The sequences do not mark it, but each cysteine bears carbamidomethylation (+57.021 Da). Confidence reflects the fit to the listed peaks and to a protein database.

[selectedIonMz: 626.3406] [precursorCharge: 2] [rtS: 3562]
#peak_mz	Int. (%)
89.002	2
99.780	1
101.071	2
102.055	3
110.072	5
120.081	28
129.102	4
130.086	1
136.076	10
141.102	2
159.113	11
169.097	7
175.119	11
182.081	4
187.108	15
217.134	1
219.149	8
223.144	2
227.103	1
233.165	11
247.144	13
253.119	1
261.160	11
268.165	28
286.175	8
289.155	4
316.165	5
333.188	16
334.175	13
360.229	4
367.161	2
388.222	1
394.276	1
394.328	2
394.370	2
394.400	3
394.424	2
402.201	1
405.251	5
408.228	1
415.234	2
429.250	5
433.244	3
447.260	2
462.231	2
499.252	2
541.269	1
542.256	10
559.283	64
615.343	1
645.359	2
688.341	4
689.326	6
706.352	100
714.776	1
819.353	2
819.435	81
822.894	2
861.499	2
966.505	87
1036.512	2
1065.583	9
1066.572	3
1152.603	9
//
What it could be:
1) VSVFIFPEGTR - firm, 99%
Modified residues: none | Molecular formula: C59H90N14O16 | Theoretical neutral mass: 1250.6659 Da | Bond coverage: 9 of 10 | From protein: 1-acylglycerol-3-phosphate O-acyltransferase (A0A3Q0KB97) | Precursor neutral mass: 1250.667 Da
Assignments: 175.119 (y1); 333.188 (y3); 462.231 (y4); 559.283 (y5); 706.352 (y6); 819.435 (y7); 966.505 (y8); 1065.583 (y9); 1152.603 (y10); 187.108 (b2); 286.175 (b3); 433.244 (b4); 316.165 (y3-NH3); 541.269 (y5-H2O); 542.256 (y5-NH3); 688.341 (y6-H2O); 689.326 (y6-NH3); 169.097 (b2-H2O); 268.165 (b3-H2O); 415.234 (b4-H2O); 159.113 (a2); 405.251 (a4); 219.149 (int. VF-CO); 227.103 (int. PE); 233.165 (int. FI-CO); 247.144 (int. VF); 261.160 (int. FI); 334.175 (int. SVF); 360.229 (int. VFI); 408.228 (int. FIF); 447.260 (int. SVFI); 102.055 (E immonium); 120.081 (F immonium)

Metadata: Origin (species): Schistosoma mansoni. Experimental condition: material: esophageal fragment; time: adult, 45 days after mouse infection. Protein digestion was performed with trypsin.